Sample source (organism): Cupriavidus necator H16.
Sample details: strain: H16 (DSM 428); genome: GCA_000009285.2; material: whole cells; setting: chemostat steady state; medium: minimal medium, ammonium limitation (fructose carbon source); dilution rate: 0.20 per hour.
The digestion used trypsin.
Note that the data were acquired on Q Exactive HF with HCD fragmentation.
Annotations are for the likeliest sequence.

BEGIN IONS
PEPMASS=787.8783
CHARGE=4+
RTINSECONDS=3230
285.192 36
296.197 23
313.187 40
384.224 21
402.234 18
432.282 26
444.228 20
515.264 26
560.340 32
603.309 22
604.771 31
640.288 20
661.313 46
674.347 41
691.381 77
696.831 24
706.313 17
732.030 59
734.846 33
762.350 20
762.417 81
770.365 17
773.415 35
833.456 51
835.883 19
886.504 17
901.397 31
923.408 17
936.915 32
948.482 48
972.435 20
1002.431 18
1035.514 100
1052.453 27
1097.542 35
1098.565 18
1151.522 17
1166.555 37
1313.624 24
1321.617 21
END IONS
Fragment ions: 432.282 -> y4 | 560.340 -> y5 | 691.381 -> y6 | 762.417 -> y7 | 833.456 -> y8 | 948.482 -> y9 | 1035.514 -> y10 | 1166.555 -> y11 | 1313.624 -> y12 | 313.187 -> b4 | 444.228 -> b5 | 515.264 -> b6 | 285.192 -> a4
Best hit: GAALMAPYSDDHVHSGLLFMSDAAMQTAIK
Confidence: 90%
Modified residues: none
Formula: C137H214N36O43S3
Mass error: +0.4 ppm
Matched intensity: 46%
Cleavages seen: 12 of 29
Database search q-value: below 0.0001
Residues the ladder does not order: G1-L4, P7-L18, T27-K30